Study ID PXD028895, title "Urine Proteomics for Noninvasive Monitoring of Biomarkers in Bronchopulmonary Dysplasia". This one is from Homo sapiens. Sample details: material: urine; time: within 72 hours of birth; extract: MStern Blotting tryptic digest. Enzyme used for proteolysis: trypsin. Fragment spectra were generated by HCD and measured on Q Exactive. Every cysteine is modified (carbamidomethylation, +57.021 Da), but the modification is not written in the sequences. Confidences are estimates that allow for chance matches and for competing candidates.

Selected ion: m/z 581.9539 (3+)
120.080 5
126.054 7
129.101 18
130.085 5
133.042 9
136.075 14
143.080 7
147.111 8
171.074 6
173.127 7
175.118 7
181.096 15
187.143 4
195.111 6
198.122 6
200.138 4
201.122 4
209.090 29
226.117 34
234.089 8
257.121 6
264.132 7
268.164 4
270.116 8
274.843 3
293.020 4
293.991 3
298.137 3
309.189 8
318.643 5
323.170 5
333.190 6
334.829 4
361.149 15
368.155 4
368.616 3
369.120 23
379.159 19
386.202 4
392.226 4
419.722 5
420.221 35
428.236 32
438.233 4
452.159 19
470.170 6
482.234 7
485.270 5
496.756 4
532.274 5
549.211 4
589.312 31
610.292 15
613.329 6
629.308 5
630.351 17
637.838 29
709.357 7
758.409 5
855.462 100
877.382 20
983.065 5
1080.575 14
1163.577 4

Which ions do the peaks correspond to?
147.111 = y1+, 630.351 = y5+, 758.409 = y6+, 855.462 = y7+, 428.236 = y7++, 1080.575 = y9+, 589.312 = y10++, 637.838 = y11++, 209.090 = b2+, 369.120 = b3+, 470.170 = b4+, 129.101 = y1-H2O+, 130.085 = y1-NH3+, 485.270 = y4-NH3+, 613.329 = y5-NH3+, 419.722 = y7-NH3++, 532.274 = y9-NH3++, 452.159 = b4-H2O+, 549.211 = b5-H2O+, 181.096 = a2+, 195.111 = PP internal, 198.122 = PQ-CO internal, 226.117 = PQ internal, 257.121 = QQ internal, 323.170 = PPQ internal, 420.221 = PPPQ internal, 482.234 = QPQQ internal, 610.292 = PQQQQ internal, 709.357 = PQQQQV internal, 133.042 = imm(C(cam))

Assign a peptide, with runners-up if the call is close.
1. [Gln->pyro-Glu]-QPCTPPPQPQQQQVK: 0.99

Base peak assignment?
m/z 855.462 is due to y7+, that is, the last 7 residues (PQQQQVK), charge 1+.